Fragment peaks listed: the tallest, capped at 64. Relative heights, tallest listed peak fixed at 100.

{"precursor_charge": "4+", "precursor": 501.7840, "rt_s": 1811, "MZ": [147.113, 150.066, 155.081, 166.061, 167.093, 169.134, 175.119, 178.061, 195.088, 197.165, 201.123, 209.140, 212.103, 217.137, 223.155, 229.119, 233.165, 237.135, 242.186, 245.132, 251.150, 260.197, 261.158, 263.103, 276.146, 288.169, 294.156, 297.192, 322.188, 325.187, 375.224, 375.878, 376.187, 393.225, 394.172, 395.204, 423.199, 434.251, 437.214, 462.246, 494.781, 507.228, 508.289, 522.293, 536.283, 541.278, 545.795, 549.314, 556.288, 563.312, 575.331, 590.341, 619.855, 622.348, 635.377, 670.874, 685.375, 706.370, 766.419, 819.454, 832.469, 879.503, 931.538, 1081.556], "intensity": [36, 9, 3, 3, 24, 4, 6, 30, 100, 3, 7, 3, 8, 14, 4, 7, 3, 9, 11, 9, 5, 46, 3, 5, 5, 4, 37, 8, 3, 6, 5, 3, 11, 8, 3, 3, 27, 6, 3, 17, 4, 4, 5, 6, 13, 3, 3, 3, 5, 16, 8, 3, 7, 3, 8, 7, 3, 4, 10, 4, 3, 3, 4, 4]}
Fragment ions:
- y1, 147.113
- int PG, 155.081
- a2, 167.093
- b2, 195.088
- int VE-CO, 201.123
- int HV-CO, 209.140
- b4^2, 212.103
- int IM-CO, 217.137
- int LH-CO, 223.155
- int VE, 229.119
- int LF-CO, 233.165
- int HV, 237.135
- y2-H2O, 242.186
- int IM, 245.132
- int LH, 251.150
- y2, 260.197
- int LF, 261.158
- int FD, 263.103
- b3-H2O, 276.146
- b3, 294.156
- int PGGL, 325.187
- y3, 375.224
- b11^3, 375.878
- int LFD, 376.187
- a4, 395.204
- b4, 423.199
- int PGGLH, 462.246
- b10^2, 494.781
- int MLFD, 507.228
- a5, 508.289
- y4, 522.293
- b5, 536.283
- b11^2, 563.312
- int PGGLHI, 575.331
- b12^2, 619.855
- y11^2, 622.348
- y5, 635.377
- y12^2, 670.874
- b13^2, 685.375
- y6, 766.419
- y7, 879.503
First choice: GHVELKPGGLHIMLFDLK [99%]
Chemical formula: C93H150N24O23S | Calculated mass: 2003.1026 Da | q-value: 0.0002 | Order not shown by the fragments: G1-H2, G8-L10

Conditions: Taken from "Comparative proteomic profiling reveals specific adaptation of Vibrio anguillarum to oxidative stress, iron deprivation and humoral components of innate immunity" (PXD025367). Source organism: Vibrio anguillarum. enzyme=trypsin. MS2 spectra: HCD, acquired on Q Exactive.